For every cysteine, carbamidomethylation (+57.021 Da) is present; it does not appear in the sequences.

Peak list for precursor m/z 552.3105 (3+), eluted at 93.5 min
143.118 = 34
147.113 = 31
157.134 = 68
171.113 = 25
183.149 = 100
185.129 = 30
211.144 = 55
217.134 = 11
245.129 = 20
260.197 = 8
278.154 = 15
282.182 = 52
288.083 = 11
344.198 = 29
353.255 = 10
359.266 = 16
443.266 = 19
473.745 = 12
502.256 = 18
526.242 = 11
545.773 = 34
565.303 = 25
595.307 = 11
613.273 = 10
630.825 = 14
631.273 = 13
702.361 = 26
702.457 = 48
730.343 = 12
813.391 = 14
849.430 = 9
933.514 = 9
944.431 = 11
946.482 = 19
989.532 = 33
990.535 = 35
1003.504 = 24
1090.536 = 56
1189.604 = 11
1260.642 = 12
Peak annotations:
147.11	y1 +K
278.15	y2 +M
565.30	y5 +SSL
702.36	y6 +H
849.43	y7 +F
946.48	y8 +P
473.75	y8^2
1003.50	y9 +G
502.26	y9^2
1090.54	y10 +S
545.77	y10^2
1189.60	y11 +V
595.31	y11^2
1260.64	y12 +A
630.83	y12^2
185.13	b2 +AL
282.18	b3 +P
157.13	a2
143.12	internal AV-CO
171.11	internal AV
183.15	internal LP-CO
211.14	internal LP
217.13	internal PF-CO
245.13	internal PF
Call: ALPLAVSGPFHSSLMK
ID confidence: more likely than not
Close rivals: AIPLAVSGPFHSSLMK (less likely)

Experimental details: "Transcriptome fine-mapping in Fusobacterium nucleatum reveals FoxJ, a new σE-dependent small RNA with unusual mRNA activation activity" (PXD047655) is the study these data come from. Source organism: Fusobacterium nucleatum subsp. nucleatum ATCC 23726. Sample details: strain: ATCC 23726; material: cells; genome: NZ_CP028109.1. The protease used was trypsin. These are HCD spectra acquired on Orbitrap Fusion.